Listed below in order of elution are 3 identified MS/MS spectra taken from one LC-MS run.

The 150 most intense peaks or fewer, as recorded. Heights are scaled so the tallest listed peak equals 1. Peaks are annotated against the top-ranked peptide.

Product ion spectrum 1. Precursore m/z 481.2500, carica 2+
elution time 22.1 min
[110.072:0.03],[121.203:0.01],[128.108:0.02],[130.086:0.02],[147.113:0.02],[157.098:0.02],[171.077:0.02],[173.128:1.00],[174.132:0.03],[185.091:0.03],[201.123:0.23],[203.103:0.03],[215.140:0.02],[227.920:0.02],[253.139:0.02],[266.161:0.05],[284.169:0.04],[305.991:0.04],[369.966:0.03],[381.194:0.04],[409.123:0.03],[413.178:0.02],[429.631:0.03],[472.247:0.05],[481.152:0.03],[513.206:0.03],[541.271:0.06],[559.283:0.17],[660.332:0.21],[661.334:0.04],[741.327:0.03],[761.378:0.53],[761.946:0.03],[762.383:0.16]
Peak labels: 147.113 [y1], 284.169 [y2], 472.247 [y4], 559.283 [y5], 660.332 [y6], 761.378 [y7], 381.194 [y7 2+], 201.123 [b2], 130.086 [y1-NH3], 266.161 [y2-H2O], 541.271 [y5-H2O], 173.128 [a2], 185.091 [internal-TT-H2O], 203.103 [internal-TT], 215.140 [internal-LT], 413.178 [internal-SSTH], 110.072 [immonium H], 174.132 [a2 M+1], 661.334 [y6 M+1], 762.383 [y7 M+1]
Leading candidate: SLTTSSTHK
Probability correct: 99%
Bonds covered: 6 of 8

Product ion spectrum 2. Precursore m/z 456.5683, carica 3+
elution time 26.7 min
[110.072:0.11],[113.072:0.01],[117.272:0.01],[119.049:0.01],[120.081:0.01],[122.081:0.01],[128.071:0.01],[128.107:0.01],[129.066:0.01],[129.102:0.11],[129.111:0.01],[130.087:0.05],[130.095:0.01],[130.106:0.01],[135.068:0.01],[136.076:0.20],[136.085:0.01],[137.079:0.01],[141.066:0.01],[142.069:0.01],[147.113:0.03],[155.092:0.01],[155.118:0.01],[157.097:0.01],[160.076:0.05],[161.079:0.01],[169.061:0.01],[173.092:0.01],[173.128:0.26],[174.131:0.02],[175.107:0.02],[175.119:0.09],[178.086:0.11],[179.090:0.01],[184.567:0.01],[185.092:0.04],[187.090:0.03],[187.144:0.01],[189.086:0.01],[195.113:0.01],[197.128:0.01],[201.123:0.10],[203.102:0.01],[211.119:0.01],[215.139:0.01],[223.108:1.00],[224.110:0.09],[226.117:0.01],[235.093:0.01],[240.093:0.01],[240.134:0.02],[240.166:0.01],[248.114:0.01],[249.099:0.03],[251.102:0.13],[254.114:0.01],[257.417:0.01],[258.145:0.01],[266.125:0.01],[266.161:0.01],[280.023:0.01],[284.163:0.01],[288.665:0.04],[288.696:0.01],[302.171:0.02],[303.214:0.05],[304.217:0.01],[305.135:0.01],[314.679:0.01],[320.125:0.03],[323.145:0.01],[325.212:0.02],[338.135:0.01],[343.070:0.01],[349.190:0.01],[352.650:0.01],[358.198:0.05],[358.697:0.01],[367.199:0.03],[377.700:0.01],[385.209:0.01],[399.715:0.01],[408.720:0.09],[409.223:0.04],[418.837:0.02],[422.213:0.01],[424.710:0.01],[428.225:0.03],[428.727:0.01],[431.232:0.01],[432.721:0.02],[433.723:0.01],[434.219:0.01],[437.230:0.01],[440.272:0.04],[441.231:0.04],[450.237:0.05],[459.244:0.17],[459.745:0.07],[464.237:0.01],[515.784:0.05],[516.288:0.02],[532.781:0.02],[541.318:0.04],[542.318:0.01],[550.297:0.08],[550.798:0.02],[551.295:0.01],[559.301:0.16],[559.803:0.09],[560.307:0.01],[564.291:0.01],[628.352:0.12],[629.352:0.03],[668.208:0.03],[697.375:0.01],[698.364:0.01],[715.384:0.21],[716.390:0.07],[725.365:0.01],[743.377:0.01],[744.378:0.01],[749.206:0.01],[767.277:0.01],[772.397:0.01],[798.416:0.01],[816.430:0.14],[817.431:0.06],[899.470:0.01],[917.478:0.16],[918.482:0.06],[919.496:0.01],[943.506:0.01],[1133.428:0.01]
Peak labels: 175.119 [y1], 303.214 [y2], 440.272 [y3], 541.318 [y4], 628.352 [y5], 314.679 [y5 2+], 715.384 [y6], 358.198 [y6 2+], 816.430 [y7], 408.720 [y7 2+], 917.478 [y8], 459.244 [y8 2+], 515.784 [y9 2+], 559.301 [y10 2+], 251.102 [b2], 338.135 [b3], 697.375 [y6-H2O], 698.364 [y6-NH3], 349.190 [y6-H2O 2+], 798.416 [y7-H2O], 399.715 [y7-H2O 2+], 899.470 [y8-H2O], 450.237 [y8-H2O 2+], 550.297 [y10-H2O 2+], 320.125 [b3-H2O], 223.108 [a2], 173.128 [internal-SL-CO], 175.107 [internal-TT-CO], 185.092 [internal-TT-H2O], 187.144 [internal-LT-CO], 189.086 [internal-TS], 197.128 [internal-LT-H2O], 201.123 [internal-SL], 203.102 [internal-TT], 215.139 [internal-LT], 266.161 [internal-HK], 302.171 [internal-SLT], 110.072 [immonium H], 136.076 [immonium Y], 137.079 [immonium Y M+1], 174.131 [internal-SL-CO M+1], 224.110 [a2 M+1], 304.217 [y2 M+1], 358.697 [y6 2+ M+1], 409.223 [y7 2+ M+1], 459.745 [y8 2+ M+1], 516.288 [y9 2+ M+1], 542.318 [y4 M+1], 550.798 [y10-H2O 2+ M+1], 551.295 [y10-H2O 2+ M+2], 559.803 [y10 2+ M+1], 560.307 [y10 2+ M+2], 629.352 [y5 M+1], 716.390 [y6 M+1], 817.431 [y7 M+1], 918.482 [y8 M+1]
Leading candidate: SYSLTTSSTHKR
Probability correct: 99%
Bonds covered: 10 of 11

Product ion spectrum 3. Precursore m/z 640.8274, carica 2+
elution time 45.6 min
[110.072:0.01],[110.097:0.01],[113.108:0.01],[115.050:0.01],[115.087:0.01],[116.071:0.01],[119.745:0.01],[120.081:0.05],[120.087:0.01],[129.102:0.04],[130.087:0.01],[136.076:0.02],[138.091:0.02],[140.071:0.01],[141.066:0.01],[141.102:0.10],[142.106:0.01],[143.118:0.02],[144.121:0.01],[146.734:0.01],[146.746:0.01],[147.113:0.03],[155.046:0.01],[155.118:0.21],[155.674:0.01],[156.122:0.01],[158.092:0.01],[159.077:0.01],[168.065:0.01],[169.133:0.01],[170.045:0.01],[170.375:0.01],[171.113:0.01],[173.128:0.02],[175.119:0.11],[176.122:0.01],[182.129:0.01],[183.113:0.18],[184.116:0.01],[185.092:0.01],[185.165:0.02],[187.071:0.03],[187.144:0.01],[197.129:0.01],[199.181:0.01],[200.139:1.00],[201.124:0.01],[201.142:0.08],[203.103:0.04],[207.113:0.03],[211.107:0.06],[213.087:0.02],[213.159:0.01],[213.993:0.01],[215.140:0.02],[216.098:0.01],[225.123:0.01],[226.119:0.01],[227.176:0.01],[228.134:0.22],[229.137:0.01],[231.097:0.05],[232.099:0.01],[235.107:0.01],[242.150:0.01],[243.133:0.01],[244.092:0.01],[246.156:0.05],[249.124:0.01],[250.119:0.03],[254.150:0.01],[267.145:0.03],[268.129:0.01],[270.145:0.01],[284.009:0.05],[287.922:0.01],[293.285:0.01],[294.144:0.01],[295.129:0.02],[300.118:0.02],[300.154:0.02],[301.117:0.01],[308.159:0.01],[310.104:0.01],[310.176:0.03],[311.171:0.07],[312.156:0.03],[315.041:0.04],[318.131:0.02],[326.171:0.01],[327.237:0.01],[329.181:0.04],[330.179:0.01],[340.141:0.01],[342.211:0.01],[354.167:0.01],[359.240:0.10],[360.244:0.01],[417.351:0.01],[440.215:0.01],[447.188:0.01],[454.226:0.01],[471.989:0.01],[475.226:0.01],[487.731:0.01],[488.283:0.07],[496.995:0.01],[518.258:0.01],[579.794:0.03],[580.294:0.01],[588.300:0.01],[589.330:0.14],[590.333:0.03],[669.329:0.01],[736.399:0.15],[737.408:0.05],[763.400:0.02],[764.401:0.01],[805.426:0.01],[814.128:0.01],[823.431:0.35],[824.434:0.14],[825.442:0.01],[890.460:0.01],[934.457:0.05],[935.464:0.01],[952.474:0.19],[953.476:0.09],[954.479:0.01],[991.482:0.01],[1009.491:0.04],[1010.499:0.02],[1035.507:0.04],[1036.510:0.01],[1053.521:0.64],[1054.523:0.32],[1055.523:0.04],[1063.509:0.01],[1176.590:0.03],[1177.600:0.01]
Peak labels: 175.119 [y1], 246.156 [y2], 359.240 [y3], 488.283 [y4], 589.330 [y5], 736.399 [y6], 823.431 [y7], 952.474 [y8], 1053.521 [y9], 228.134 [b2], 329.181 [b3], 1035.507 [b9], 158.092 [y1-NH3], 342.211 [y3-NH3], 805.426 [y7-H2O], 934.457 [y8-H2O], 518.258 [y9-H2O 2+], 211.107 [b2-NH3], 311.171 [b3-H2O], 312.156 [b3-NH3], 440.215 [b4-H2O], 200.139 [a2], 187.144 [internal-IT-CO], 197.129 [internal-IT-H2O], 203.103 [internal-TE-CO], 207.113 [internal-SF-CO], 213.087 [internal-TE-H2O], 215.140 [internal-IT], 225.123 [internal-EL-H2O], 231.097 [internal-TE], 235.107 [internal-SF], 243.133 [internal-EL], 249.124 [internal-FT], 300.118 [internal-TES-H2O], 318.131 [internal-TES], 120.081 [immonium F], 176.122 [y1 M+1], 201.142 [a2 M+1], 229.137 [b2 M+1], 232.099 [internal-TE M+1], 360.244 [y3 M+1], 590.333 [y5 M+1], 737.408 [y6 M+1], 824.434 [y7 M+1], 825.442 [y7 M+2], 935.464 [y8-H2O M+1], 953.476 [y8 M+1], 954.479 [y8 M+2], 1036.510 [b9 M+1], 1054.523 [y9 M+1], 1055.523 [y9 M+2]
Leading candidate: NITESFTELAR
Probability correct: 99%
Bonds covered: 9 of 10; Organism: Homo sapiens

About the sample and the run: The sample comes from Homo sapiens. Ion dissociation was performed by HCD.